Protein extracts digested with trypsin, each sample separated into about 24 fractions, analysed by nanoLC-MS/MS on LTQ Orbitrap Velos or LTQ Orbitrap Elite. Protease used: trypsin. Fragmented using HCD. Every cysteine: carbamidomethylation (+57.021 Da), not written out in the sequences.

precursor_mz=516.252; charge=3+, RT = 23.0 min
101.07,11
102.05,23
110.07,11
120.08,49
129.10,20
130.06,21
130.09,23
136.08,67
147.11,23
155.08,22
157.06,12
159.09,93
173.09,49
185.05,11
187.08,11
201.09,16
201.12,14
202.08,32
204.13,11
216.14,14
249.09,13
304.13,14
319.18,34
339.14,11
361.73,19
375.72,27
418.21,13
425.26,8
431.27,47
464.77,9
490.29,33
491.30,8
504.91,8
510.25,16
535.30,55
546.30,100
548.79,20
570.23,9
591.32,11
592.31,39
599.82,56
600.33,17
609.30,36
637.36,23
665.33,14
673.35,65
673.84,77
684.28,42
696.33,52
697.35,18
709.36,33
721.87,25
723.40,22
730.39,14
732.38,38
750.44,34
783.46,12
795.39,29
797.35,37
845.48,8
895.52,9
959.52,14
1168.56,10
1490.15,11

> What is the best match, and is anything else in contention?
{"EAYSHNLWDGARK": "very strong, 99%"}

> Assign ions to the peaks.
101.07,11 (unassigned)
102.05,23 (a1)
110.07,11 (immonium H)
120.08,49 (unassigned)
129.10,20 (y1-18)
130.06,21 (unassigned)
130.09,23 (y1-17)
136.08,67 (immonium Y)
147.11,23 (y1)
155.08,22 (unassigned)
157.06,12 (unassigned)
159.09,93 (immonium W)
173.09,49 (a2)
185.05,11 (unassigned)
187.08,11 (unassigned)
201.09,16 (b2)
201.12,14 (unassigned)
202.08,32 (unassigned)
204.13,11 (unassigned)
216.14,14 (y4^2+)
249.09,13 (unassigned)
304.13,14 (unassigned)
319.18,34 (unassigned)
339.14,11 (int. SHN)
361.73,19 (unassigned)
375.72,27 (unassigned)
418.21,13 (unassigned)
425.26,8 (unassigned)
431.27,47 (y4)
464.77,9 (unassigned)
490.29,33 (unassigned)
491.30,8 (unassigned)
504.91,8 (unassigned)
510.25,16 (precursor-18^3+)
535.30,55 (unassigned)
546.30,100 (y5)
548.79,20 (y9^2+)
570.23,9 (b5-18)
591.32,11 (unassigned)
592.31,39 (y10^2+)
599.82,56 (unassigned)
600.33,17 (unassigned)
609.30,36 (unassigned)
637.36,23 (unassigned)
665.33,14 (unassigned)
673.35,65 (unassigned)
673.84,77 (y11^2+)
684.28,42 (b6-18)
696.33,52 (unassigned)
697.35,18 (unassigned)
709.36,33 (y12^2+)
721.87,25 (unassigned)
723.40,22 (unassigned)
730.39,14 (unassigned)
732.38,38 (y6)
750.44,34 (unassigned)
783.46,12 (unassigned)
795.39,29 (unassigned)
797.35,37 (b7-18)
845.48,8 (unassigned)
895.52,9 (unassigned)
959.52,14 (y8)
1168.56,10 (unassigned)
1490.15,11 (unassigned)
Probable second peptide in the scan: VPRHFLVSGGYQGK/3 at m/z 515.61, with y2 204.13, b4 490.29, y6 609.30, b5 637.36, y7 696.33, b6 750.44